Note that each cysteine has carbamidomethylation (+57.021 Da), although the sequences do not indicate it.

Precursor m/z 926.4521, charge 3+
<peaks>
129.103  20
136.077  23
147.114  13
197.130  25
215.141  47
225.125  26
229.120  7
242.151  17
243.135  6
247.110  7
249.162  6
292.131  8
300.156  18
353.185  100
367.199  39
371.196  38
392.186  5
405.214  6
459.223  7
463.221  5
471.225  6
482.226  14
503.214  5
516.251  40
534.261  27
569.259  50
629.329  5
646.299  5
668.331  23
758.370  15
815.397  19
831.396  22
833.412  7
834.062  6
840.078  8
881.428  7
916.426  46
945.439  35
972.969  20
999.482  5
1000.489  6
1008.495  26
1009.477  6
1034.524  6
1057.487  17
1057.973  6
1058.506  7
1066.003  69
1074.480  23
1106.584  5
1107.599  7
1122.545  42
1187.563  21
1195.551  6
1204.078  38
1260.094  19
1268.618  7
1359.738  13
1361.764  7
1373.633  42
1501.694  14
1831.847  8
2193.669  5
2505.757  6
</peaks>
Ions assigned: y(1) +K = 147.114, y(3) +GY = 367.199, y(4) +D = 482.226, y(5) +S = 569.259, y(6) +V = 668.331, y(7) +Y = 831.396, y(8) +N = 945.439, y(9) +E = 1074.480, y(10) +L = 1187.563, y(12) +GE = 1373.633, y(13) +Q = 1501.694, y(14) 2+ +K = 815.397, y(16) +SN[Deamidated] = 1831.847, y(16) 2+ = 916.426, y(17) 2+ +I = 972.969, y(18) 2+ +A = 1008.495, y(19) 2+ +D = 1066.003, y(20) 2+ +I = 1122.545, y(21) 2+ +Y = 1204.078, b(2) +EL = 243.135, b(3) +Q = 371.196, b(4) +Y = 534.261, b(7) +IDA = 833.412, y(1)-H2O = 129.103, y(18)-H2O 2+ = 999.482, y(19)-NH3 2+ = 1057.487, y(21)-NH3 2+ = 1195.551, b(2)-H2O = 225.125, b(3)-H2O = 353.185, b(4)-H2O = 516.251, b(5)-H2O = 629.329, a(2) = 215.141, internal ID = 229.120, internal LQ = 242.151, internal QY = 292.131, internal IDA = 300.156, internal YID = 392.186, internal LQY = 405.214, internal SN[Deamidated]KQ = 459.223, internal YIDA = 463.221, imm(Y) = 136.077
Call: ELQYIDAISN[Deamidated]KQGELENYVSDGYK
Reliability: probable, 95%
Not ruled out: none in contention
Molecular formula: C122H185N29O45
Intensity explained: 84%
Bonds covered: 19 of 23
Measured neutral mass: 2776.334 Da

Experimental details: Sampled organism(s): Homo sapiens. Proteins were proteolysed with trypsin. Precursors were fragmented using HCD.